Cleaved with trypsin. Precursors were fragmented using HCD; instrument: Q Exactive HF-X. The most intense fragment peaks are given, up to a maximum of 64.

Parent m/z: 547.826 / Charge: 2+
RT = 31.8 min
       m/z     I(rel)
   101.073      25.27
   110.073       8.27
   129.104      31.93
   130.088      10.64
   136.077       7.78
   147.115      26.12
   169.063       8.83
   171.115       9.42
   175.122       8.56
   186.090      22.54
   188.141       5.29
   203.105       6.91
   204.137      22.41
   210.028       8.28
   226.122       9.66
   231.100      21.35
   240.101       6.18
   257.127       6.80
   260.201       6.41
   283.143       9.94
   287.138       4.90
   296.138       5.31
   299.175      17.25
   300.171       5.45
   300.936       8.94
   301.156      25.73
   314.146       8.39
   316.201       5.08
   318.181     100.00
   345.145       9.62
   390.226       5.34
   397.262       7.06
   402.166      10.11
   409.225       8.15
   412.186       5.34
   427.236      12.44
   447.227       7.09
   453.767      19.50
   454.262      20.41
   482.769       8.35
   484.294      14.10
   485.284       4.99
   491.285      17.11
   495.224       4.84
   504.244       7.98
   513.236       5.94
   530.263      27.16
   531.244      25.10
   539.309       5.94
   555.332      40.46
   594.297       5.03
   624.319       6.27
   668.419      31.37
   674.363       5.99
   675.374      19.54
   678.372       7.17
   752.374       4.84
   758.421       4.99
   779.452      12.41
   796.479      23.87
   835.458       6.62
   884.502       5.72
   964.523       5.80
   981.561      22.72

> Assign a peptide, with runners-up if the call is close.
IGQQIASHIK
Assignment confidence: 99%

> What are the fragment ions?
y1+: 147.115
y2+: 260.201
y3+: 397.262
y4+: 484.294
y5+: 555.332
y6+: 668.419
y7+: 796.479
y9+: 981.561
y9++: 491.285
b2+: 171.115
b3+: 299.175
b4+: 427.236
b8+: 835.458
y1-H2O+: 129.104
y1-NH3+: 130.088
y7-NH3+: 779.452
y7-NH3++: 390.226
y8-H2O++: 453.767
y8-NH3++: 454.262
y9-NH3++: 482.769
b4-H2O+: 409.225
precursor-NH3++: 539.309
ASH internal: 296.138
imm. Q: 101.073
imm. H: 110.073

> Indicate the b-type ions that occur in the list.
b2, b3, b4 and b8.

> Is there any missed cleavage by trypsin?
No missed sites.

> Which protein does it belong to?
Phosphoglycerate dehydrogenase (KIJ07_06410, A0ABS7V3U0, Leuconostoc gelidum), residues 142 to 151.

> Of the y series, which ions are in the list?
y1, y2, y3, y4, y5, y6, y7 and y9.